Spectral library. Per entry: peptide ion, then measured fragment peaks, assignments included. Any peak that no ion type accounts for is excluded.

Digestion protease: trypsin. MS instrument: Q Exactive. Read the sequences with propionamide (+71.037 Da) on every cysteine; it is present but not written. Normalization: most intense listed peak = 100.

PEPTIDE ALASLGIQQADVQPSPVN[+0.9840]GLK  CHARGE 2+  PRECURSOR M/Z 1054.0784
147.1133(12) (y1) | 157.1341(14) (a2) | 185.1290(29) (b2) | 256.1660(15) (b3) | 317.2196(17) (y3) |
325.1882(30) (b4-H2O) | 329.1860(10) (int. ASLG) | 343.1984(19) (b4) | 432.2465(49) (y4) | 438.2737(13) (b5-H2O) |
495.2961(19) (b6-H2O) | 513.3047(24) (b6) | 628.3677(50) (y6) | 794.4442(16) (y8-H2O) | 812.4552(100) (y8) |
922.5073(17) (y9-H2O) | 923.4898(33) (y9-NH3) | 940.5202(9) (y9) | 1039.5872(19) (y10) | 1154.6097(23) (y11) |
1225.6492(29) (y12) | 1336.6901(16) (y13-NH3) | 1353.7097(13) (y13) | 1463.7535(10) (y14-H2O) | 1464.7478(24) (y14-NH3) |
1481.7668(15) (y14) | 1651.8643(20) (y16)
Confidence: very strong, 99%